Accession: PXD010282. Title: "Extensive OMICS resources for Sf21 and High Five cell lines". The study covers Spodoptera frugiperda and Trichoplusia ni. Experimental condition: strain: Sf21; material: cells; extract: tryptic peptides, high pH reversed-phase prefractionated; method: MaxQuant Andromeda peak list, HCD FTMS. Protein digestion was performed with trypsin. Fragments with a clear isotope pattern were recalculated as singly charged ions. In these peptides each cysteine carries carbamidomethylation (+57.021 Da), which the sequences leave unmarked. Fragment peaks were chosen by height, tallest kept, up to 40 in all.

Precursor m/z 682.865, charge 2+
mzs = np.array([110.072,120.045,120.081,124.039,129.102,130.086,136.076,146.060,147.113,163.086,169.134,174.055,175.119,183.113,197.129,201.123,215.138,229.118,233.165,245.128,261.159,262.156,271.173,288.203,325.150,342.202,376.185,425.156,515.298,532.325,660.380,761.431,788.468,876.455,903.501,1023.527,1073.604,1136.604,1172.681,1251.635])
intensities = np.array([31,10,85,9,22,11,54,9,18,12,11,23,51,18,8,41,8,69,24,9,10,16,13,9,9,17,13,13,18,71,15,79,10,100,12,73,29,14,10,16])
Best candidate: LDLFDTQPFLR, 99%
Formula: C64H97N15O18
Share of listed intensity explained: 68%
Bonds covered: 9 of 10
Protein: NFX1-type zinc finger-containing protein 1 isoform X1 (LOC118268862, A0A9R0EJV6)
Taxon: Spodoptera frugiperda
Neutral mass: 1363.715 Da
Residues the ladder does not order: P8-F9
Annotation: 120.081: immonium F, 175.119: y1, 201.123: a2, 229.118: b2, 233.165: int LF-CO, 245.128: int PF, 261.159: int LF, 271.173: y2-NH3, 288.203: y2, 342.202: b3, 376.185: int DLF, 515.298: y4-NH3, 532.325: y4, 660.380: y5, 761.431: y6, 876.455: y7, 1023.527: y8, 1136.604: y9, 1251.635: y10